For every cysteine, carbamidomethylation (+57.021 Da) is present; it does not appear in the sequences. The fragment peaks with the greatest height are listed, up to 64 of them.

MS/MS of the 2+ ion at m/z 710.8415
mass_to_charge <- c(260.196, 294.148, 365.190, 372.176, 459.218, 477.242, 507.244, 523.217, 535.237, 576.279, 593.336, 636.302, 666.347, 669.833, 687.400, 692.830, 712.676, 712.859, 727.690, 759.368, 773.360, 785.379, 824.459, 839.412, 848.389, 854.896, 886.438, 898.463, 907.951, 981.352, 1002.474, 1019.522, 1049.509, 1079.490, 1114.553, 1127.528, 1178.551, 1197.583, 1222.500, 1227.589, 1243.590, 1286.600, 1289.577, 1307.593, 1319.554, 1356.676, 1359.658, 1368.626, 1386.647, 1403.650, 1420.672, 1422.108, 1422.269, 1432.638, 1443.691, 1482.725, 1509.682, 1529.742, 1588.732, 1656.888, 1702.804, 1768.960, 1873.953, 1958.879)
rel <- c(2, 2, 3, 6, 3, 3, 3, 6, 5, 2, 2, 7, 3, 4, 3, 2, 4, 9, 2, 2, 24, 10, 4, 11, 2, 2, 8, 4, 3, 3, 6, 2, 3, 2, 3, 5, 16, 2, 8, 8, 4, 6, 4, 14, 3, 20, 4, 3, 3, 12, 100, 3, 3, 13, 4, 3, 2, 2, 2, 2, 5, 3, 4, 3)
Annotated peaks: 294.15 = y2, 523.22 = y4, 636.30 = y5, 773.36 = y6, 886.44 = y7, 1049.51 = y8, 1178.55 = y9, 1307.59 = y10, 372.18 = b3, 535.24 = b4, 785.38 = b6, 898.46 = b7, 1127.53 = b9, 459.22 = y4-CH4SO, 1114.55 = y9-CH4SO, 1243.59 = y10-CH4SO, 1289.58 = y10-H2O, 507.24 = a4, 1420.67 = p, 365.19 = int. HLN
Proposed sequence: IEEYLHLNDM[Oxidation]K
Reliability: high, 99%
Chemical formula: C62H97N15O21S
Monoisotopic mass: 1419.6704 Da
Precursor mass error: -1.4 ppm
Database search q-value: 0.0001
From protein: Eukaryotic translation initiation factor 4 gamma 1 (Eif4g1, Q6NZJ6)
Taxon: Mus musculus
Neutral mass: 1419.668 Da
Cleavage: one end was not made by the enzyme
Residues whose order the peaks leave open: N8-D9, M10-K11

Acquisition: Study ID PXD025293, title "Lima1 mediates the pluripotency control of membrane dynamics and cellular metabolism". The material is from Mus musculus. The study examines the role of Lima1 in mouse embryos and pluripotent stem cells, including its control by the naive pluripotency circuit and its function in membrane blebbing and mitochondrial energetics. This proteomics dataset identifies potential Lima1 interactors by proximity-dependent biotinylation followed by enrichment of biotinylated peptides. Recorded for this sample: treatment: proximity-dependent biotinylation of Lima1 interactors; extract: anti-biotin antibody enrichment of biotinylated peptides. The peptides result from digestion with trypsin. These spectra were measured on timsTOF Pro. Multiply charged fragments may be listed at their singly charged m/z, since the data were charge-deconvoluted.